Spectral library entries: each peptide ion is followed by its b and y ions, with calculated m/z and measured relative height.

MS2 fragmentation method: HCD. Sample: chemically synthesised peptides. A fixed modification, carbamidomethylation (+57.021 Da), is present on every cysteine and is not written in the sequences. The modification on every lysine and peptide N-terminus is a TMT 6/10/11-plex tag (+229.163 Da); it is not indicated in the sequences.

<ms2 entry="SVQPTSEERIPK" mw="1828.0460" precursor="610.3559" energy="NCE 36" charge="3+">
<mz_values>237.1679 293.7099 317.2022 371.7605 376.2757 416.2707 436.2818 473.3285 500.8031 544.3292 586.4125 594.8429 622.3276 641.3820 643.3693 678.8697 707.3986 727.3961 742.4297 756.9328 829.4617 871.5563 958.5043 1000.5989 1087.5469 1188.6786 1285.7313 1356.7321 1413.7899</mz_values>
<intensity_values>0.11 0.01 0.26 0.28 0.20 0.26 0.72 1.00 0.02 0.72 0.20 0.02 0.30 0.01 0.28 0.03 0.12 0.01 0.12 0.14 0.19 0.02 0.24 0.01 0.09 0.03 0.17 0.03 0.01</intensity_values>
<annotation>"y2^2" "y3^2" "b1" "y4^2" "y1" "b2" "y5^2" "y2" "y6^2" "b3" "y3" "y8^2" "b9^2" "b4" "y9^2" "b10^2" "y10^2" "b11^2" "b5" "y11^2" "b6" "y5" "b7" "y6" "b8" "y8" "y9" "b10" "y10"</annotation>
</ms2>

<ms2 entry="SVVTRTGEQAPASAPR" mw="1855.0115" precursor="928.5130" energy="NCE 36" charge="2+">
<mz_values>175.1190 272.1717 317.2022 343.2088 416.2707 430.2408 501.2780 515.3391 530.3034 594.3327 598.3307 616.3867 620.8233 629.8513 669.3679 671.3471 678.3777 713.8962 720.8813 757.4122 770.4155 772.4879 792.9308 797.4265 841.4572 930.5570 983.4905 1059.5996 1084.5382 1187.6582 1258.6953 1584.8542</mz_values>
<intensity_values>0.52 0.77 0.49 0.32 0.59 0.16 0.06 0.57 0.11 0.19 0.59 0.20 0.15 0.33 0.25 0.14 0.16 0.37 0.10 1.00 0.19 0.27 0.91 0.73 0.28 0.06 0.29 0.49 0.38 0.10 0.13 0.09</intensity_values>
<annotation>"y1" "y2" "b1" "y3" "b2" "y4" "y5" "b3" "b8^2" "b9^2" "y6" "b4" "y12^2" "b10^2" "y7" "y13^2" "b11^2" "b12^2" "y14^2" "b13^2" "y15^2" "b5" "b14^2" "y8" "b15^2" "b7" "y10" "b8" "y11" "b9" "b10" "b14"</annotation>
</ms2>

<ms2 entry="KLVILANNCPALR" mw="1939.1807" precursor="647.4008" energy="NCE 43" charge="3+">
<mz_values>175.1190 288.2030 294.2177 350.7597 359.2401 400.2939 456.2929 456.8360 513.3780 548.8965 587.4281 605.9180 616.3235 662.9395 700.5121 730.3665 799.5806 844.4094 912.6647 915.4465 1028.5305 1141.6146 1240.6831 1353.7671</mz_values>
<intensity_values>0.71 0.07 0.48 0.70 0.04 1.00 0.22 0.52 0.37 0.15 0.18 0.14 0.08 0.06 0.09 0.08 0.10 0.11 0.07 0.18 0.14 0.10 0.05 0.06</intensity_values>
<annotation>"y1" "y2" "b1^2" "b2^2" "y3" "b3^2" "y4" "b4^2" "b5^2" "b6^2" "b1" "b7^2" "y5" "b8^2" "b2" "y6" "b3" "y7" "b4" "y8" "y9" "y10" "y11" "y12"</annotation>
</ms2>

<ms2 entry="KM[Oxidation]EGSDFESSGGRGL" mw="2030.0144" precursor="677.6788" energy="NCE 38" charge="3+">
<mz_values>132.1019 189.1234 294.2177 345.2245 367.7354 402.2459 432.2567 459.2674 460.7674 504.2834 546.2994 561.7969 587.4281 633.3315 635.3311 649.2864 699.8524 743.3684 762.3741 786.8845 909.4424 1024.4694 1111.5015 1168.5229 1297.5656</mz_values>
<intensity_values>0.10 0.22 0.38 0.05 0.05 0.05 0.15 0.25 0.05 0.05 0.30 0.65 0.10 1.00 0.22 0.02 0.25 0.08 0.30 0.05 0.85 0.15 0.08 0.22 0.08</intensity_values>
<annotation>"y1" "y2" "b1^2" "y3" "b2^2" "y4" "b3^2" "y5" "b4^2" "b5^2" "y6" "b6^2" "b1" "y7" "b7^2" "y13^2" "b8^2" "b9^2" "y8" "b10^2" "y9" "y10" "y11" "y12" "y13"</annotation>
</ms2>

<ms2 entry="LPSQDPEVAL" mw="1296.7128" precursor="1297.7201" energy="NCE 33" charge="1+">
<mz_values>343.2543 440.3070 527.3391 528.3028 655.3976 770.4246 867.4774 955.4731 996.5200 1095.5884 1166.6255</mz_values>
<intensity_values>0.51 0.03 0.07 0.09 0.11 1.00 0.01 0.13 0.16 0.13 0.08</intensity_values>
<annotation>"b1" "b2" "b3" "y5" "b4" "b5" "b6" "y9" "b7" "b8" "b9"</annotation>
</ms2>

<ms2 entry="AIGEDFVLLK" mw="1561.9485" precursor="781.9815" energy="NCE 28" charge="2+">
<mz_values>301.2073 376.2757 414.2914 471.3128 489.3598 600.3555 602.4438 701.5123 715.3824 848.5807 862.4508 961.5192 963.6076 1074.6033 1092.6503 1149.6716 1187.6874 1262.7557</mz_values>
<intensity_values>0.55 0.78 0.56 0.11 0.40 0.21 0.50 0.20 1.00 0.82 0.21 0.43 0.17 0.36 0.07 0.45 0.30 0.29</intensity_values>
<annotation>"b1" "y1" "b2" "b3" "y2" "b4" "y3" "y4" "b5" "y5" "b6" "b7" "y6" "b8" "y7" "y8" "b9" "y9"</annotation>
</ms2>

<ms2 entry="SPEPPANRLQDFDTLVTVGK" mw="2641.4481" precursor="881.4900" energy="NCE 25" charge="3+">
<mz_values>317.2022 376.2757 433.2972 532.3656 539.7958 543.2976 633.4133 660.3671 717.8806 732.4817 791.4148 848.9282 899.4521 946.6135 955.9941 1005.5283 1050.5862 1056.0521 1105.5864 1163.6339 1208.7089</mz_values>
<intensity_values>0.44 0.10 0.25 0.11 0.04 0.46 0.27 0.03 0.94 0.12 0.09 1.00 0.08 0.47 0.21 0.42 0.78 0.16 0.17 0.65 0.46</intensity_values>
<annotation>"b1" "y1" "y2" "y3" "b8^2" "b3" "y4" "b10^2" "b11^2" "y5" "b12^2" "b13^2" "b14^2" "y7" "b15^2" "b16^2" "y17^2" "b17^2" "b18^2" "y19^2" "y9"</annotation>
</ms2>

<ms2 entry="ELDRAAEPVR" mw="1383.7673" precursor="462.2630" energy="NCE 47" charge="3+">
<mz_values>175.1190 186.1237 274.1874 359.2128 371.2401 372.2161 399.7327 407.7346 443.2532 457.2462 472.2969 500.2827 507.7745 513.7881 556.3009 571.3198 587.3238 605.8351 642.3569 1026.5691</mz_values>
<intensity_values>1.00 0.03 0.08 0.49 0.68 0.18 0.14 0.12 0.22 0.02 0.24 0.08 0.31 0.05 0.05 0.19 0.40 0.02 0.20 0.02</intensity_values>
<annotation>"y1" "y3^2" "y2" "b1" "y3" "b4^2" "y7^2" "b5^2" "b6^2" "y8^2" "b2" "y4" "b7^2" "y9^2" "b8^2" "y5" "b3" "b9^2" "y6" "y9"</annotation>
</ms2>

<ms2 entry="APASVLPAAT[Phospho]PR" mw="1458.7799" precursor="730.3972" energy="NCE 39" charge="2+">
<mz_values>175.1190 272.1717 301.2073 398.2601 469.2972 556.3292 655.3976 692.3127 768.4817 936.5716 1007.6087</mz_values>
<intensity_values>0.24 1.00 0.61 0.03 0.06 0.18 0.28 0.01 0.27 0.03 0.01</intensity_values>
<annotation>"y1" "y2" "b1" "b2" "b3" "b4" "b5" "y6" "b6" "b8" "b9"</annotation>
</ms2>

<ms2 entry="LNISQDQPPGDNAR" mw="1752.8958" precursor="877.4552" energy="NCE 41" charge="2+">
<mz_values>175.1190 246.1561 343.2543 360.1990 457.2972 475.2259 532.2474 570.3813 629.3002 657.4133 726.3529 785.4719 854.4115 900.4988 969.4385 1028.5574 1097.4971 1184.5291 1297.6132 1411.6560 1579.7914</mz_values>
<intensity_values>0.45 0.12 0.52 1.00 0.88 0.06 0.04 0.27 0.15 0.17 0.39 0.07 0.33 0.33 0.03 0.08 0.02 0.06 0.02 0.03 0.01</intensity_values>
<annotation>"y1" "y2" "b1" "y3" "b2" "y4" "y5" "b3" "y6" "b4" "y7" "b5" "y8" "b6" "y9" "b7" "y10" "y11" "y12" "y13" "b13"</annotation>
</ms2>

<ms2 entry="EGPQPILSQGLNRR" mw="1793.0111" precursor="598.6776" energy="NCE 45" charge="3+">
<mz_values>175.1190 308.1879 331.2201 359.2128 415.7332 416.2343 445.2630 472.2752 513.2870 577.3436 615.3685 641.3456 689.8993 718.4100 738.3984 743.4271 810.4570 830.4591 851.4824 943.5432 964.5665 1153.6801</mz_values>
<intensity_values>0.35 0.01 0.12 0.22 0.02 0.94 0.01 0.02 0.10 0.05 0.03 1.00 0.01 0.03 0.03 0.02 0.01 0.05 0.06 0.04 0.01 0.03</intensity_values>
<annotation>"y1" "y5^2" "y2" "b1" "y7^2" "b2" "y3" "y8^2" "b3" "y10^2" "y5" "b4" "y12^2" "y13^2" "b5" "y6" "b13^2" "y7" "b6" "y8" "b7" "y10"</annotation>
</ms2>